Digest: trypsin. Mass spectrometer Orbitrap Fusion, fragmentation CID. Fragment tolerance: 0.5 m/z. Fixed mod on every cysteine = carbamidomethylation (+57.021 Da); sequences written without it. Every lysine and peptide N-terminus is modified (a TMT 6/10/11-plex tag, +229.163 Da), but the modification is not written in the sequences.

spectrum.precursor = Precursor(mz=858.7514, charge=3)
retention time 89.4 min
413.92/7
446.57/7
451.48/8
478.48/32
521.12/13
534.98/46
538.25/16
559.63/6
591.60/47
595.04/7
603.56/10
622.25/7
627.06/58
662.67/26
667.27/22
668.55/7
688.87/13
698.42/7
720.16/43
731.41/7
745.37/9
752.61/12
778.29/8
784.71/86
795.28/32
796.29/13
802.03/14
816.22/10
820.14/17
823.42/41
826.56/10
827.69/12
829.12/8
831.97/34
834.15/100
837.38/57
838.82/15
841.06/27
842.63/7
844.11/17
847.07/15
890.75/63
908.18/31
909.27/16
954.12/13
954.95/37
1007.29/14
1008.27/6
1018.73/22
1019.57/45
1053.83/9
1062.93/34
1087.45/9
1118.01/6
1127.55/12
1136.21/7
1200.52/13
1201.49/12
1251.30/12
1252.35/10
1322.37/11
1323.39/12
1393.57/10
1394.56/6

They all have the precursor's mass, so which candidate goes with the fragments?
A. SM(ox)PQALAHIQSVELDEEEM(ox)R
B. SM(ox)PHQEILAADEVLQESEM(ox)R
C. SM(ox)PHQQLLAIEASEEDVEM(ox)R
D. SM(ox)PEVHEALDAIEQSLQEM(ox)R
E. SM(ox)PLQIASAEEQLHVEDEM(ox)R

Choice B (SM(ox)PHQEILAADEVLQESEM(ox)R). Matched b and y fragment ions: 10 for A, 27 for B, 13 for C, 6 for D and 7 for E.

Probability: 0.99
Ions assigned:
413.92	b5^2+
478.48	b6^2+
521.12	y4-17
534.98	b7^2+
538.25	y4
591.60	b8^2+
627.06	b9^2+
662.67	b10^2+
667.27	y5
698.42	b4
720.16	b11^2+
778.29	y6-17
784.71	b12^2+
795.28	y6
796.29	y6 isotope
826.56	b5
834.15	b13^2+
890.75	b14^2+
908.18	y7
909.27	y7 isotope
954.95	b15^2+
1007.29	y8 or y17^2+
1062.93	b17^2+
1118.01	b18-18^2+
1200.52	b19^2+
1393.57	y12
1394.56	y12 isotope